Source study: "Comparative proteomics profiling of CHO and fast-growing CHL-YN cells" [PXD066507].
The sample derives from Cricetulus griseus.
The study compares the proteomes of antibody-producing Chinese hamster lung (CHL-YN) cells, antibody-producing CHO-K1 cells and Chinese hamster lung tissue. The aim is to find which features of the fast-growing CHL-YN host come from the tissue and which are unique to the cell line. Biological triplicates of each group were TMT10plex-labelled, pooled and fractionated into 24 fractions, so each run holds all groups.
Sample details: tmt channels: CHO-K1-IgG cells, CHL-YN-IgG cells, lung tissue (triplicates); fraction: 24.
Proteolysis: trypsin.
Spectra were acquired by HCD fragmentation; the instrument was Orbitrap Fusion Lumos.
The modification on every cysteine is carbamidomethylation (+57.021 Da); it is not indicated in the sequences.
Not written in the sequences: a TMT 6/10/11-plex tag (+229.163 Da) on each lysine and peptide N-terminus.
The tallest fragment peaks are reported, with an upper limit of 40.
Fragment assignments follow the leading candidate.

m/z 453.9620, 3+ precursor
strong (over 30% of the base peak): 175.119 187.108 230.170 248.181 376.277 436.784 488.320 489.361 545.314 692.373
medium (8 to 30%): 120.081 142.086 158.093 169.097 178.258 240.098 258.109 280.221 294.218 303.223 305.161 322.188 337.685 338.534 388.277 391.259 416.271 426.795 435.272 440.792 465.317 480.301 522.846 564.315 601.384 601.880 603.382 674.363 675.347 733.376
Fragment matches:
230.170  cleaved tag
175.119  y1
436.784  b4²⁺
488.320  y4
480.301  b5²⁺
158.093  y1-NH3
294.218  b1²⁺
Proposed peptide: KLGN[+0.9840]SLLR [fairly confident]
Calculated monoisotopic mass: 1358.8651 Da
Precursor error: -0.7 ppm
Share of listed intensity explained: 29%
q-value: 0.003
Order not fixed by the main ion series: L2-N4